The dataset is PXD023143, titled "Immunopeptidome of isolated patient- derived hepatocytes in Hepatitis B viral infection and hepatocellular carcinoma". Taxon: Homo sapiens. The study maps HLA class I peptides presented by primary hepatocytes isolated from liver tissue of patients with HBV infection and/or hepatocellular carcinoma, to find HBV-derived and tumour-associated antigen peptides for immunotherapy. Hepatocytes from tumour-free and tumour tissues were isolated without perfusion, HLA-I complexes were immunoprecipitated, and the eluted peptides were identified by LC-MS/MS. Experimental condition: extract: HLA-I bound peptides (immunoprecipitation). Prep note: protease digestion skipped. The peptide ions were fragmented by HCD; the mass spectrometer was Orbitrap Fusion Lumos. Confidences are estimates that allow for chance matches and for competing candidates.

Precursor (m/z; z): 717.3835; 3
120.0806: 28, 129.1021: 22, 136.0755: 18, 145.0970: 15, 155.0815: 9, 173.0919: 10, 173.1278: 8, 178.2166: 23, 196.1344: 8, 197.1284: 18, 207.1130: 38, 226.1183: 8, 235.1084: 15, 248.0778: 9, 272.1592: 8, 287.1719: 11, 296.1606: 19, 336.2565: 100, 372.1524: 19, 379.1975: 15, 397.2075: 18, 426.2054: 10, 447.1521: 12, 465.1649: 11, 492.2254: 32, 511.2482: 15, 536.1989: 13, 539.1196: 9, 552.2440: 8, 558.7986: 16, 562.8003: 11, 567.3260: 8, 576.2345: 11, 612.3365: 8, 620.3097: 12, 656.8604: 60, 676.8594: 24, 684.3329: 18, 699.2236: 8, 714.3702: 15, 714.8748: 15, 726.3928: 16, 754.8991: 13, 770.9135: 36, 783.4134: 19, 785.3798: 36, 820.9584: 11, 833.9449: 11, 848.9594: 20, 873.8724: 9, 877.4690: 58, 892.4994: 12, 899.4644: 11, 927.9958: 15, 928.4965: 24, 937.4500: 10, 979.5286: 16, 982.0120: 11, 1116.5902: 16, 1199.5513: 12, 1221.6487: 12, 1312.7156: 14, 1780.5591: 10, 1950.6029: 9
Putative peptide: (-17.03)-QIATGGVIDPVHSHRVPVDVA 0.99
Mods: cyclisation to pyroglutamate on the N-terminus
Formula: C95H152N28O29
Calculated monoisotopic mass: 2149.1280 Da
Mass error: +0.3 ppm
Backbone bonds with an ion: 10 of 20
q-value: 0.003
Fragment matches: 197.1284: a2 | 207.1130: b2-H2O | 296.1606: b3 | 379.1975: b4-H2O | 397.2075: b4 | 511.2482: b6 | 558.7986: y10²⁺ | 656.8604: y12²⁺ | 714.3702: y13²⁺ | 714.8748: y13²⁺ iso1 | 770.9135: y14²⁺ | 848.9594: y16²⁺ | 877.4690: y17²⁺ | 892.4994: y8 | 927.9958: y18²⁺ | 928.4965: y18²⁺ iso1 | 979.5286: y9 | 1116.5902: y10 | 1312.7156: y12